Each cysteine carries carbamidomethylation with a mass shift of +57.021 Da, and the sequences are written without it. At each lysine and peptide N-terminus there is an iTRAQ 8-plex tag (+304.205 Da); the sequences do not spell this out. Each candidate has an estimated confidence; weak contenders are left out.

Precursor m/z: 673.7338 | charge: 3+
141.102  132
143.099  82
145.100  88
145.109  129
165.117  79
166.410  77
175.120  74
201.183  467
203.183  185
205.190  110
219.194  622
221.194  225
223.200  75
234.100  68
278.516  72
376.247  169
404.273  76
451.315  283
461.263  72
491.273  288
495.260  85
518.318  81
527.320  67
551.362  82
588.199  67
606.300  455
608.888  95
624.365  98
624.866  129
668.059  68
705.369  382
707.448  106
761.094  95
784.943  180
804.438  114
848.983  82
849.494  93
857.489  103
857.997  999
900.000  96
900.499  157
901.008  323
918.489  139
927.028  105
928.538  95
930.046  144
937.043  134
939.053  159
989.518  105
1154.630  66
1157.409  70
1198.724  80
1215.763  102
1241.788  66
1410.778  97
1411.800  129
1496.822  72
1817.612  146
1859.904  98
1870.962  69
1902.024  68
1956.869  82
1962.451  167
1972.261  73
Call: ADDVVNAFKK
Confidence in the match: near certain, 99%
Modified residues: only the fixed ones | Calculated monoisotopic mass: 2018.1929 Da | Share of listed intensity explained: 27% | Bonds covered: 8 of 9
Labelled peaks: b1 at 376.25; y1 at 451.32; b2 at 491.27; y4^2+ at 551.36; b3 at 606.30; parent-NH3^3+ at 668.06; b4 at 705.37; y7^2+ at 707.45; b9^2+ at 784.94; b5 at 804.44; b6 at 918.49; b7 at 989.52; y5-NH3 at 1198.72; y5 at 1215.76

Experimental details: Taxonomy: Phaeodactylum tricornutum. These spectra were measured on LTQ Orbitrap Velos.